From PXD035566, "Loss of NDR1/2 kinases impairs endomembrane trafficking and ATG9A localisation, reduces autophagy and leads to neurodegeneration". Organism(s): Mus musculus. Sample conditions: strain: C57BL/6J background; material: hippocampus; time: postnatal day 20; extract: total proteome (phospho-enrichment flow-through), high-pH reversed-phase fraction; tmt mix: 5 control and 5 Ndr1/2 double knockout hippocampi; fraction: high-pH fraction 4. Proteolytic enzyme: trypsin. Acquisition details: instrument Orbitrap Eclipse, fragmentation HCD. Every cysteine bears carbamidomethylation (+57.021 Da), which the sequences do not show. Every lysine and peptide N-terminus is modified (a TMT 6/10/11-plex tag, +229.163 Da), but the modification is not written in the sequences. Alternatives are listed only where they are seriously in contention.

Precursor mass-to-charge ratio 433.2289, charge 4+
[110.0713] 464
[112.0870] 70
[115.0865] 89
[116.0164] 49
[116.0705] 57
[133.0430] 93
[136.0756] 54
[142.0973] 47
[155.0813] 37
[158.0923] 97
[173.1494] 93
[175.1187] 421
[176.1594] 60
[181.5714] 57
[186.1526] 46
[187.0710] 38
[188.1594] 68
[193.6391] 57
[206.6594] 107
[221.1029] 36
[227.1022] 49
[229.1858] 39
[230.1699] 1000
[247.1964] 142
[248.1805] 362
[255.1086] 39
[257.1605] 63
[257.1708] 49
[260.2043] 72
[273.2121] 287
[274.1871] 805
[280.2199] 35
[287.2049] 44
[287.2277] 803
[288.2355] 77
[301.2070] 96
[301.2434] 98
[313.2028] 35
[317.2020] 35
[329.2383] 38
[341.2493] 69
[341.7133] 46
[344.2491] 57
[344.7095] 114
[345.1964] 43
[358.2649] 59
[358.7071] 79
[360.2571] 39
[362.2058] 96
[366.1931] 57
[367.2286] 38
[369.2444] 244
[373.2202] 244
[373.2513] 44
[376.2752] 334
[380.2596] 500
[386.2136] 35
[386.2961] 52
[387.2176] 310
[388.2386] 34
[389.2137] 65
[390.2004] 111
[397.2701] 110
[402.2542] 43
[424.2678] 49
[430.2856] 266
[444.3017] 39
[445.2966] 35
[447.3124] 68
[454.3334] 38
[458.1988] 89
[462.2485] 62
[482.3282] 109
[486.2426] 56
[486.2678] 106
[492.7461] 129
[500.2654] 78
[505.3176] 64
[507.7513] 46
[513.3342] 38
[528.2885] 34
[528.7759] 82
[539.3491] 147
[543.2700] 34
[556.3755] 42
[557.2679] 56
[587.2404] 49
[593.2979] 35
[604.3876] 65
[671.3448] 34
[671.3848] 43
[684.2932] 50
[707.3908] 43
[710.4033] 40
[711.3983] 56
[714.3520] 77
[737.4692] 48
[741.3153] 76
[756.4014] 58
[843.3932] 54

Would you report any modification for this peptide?
None.

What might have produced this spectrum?
RLGCGPEGERDVR, high, 99%

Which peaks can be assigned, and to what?
175.12 = y1 | 274.19 = y2 | 389.21 = y3 | 366.19 = y6 2+ | 507.75 = y9 2+ | 193.64 = b1 2+ | 556.38 = b3 | 358.71 = b4 2+ | 387.22 = b5 2+ | 500.27 = b7 2+ | 528.78 = b8 2+ | 593.30 = b9 2+ | 671.34 = b10 2+ | 486.24 = b11 3+ | 158.09 = y1-NH3 | 257.16 = y2-NH3 | 528.29 = y4-NH3 | 714.35 = y6-NH3 | 843.39 = y7-NH3 | 482.33 = b2-NH3 | 539.35 = b3-NH3 | 756.40 = b5-NH3 | 458.20 = int GERD | 684.29 = int PEGERD | 112.09 = imm R-NH3 | 133.04 = imm C(cam) | 230.17 = cleaved tag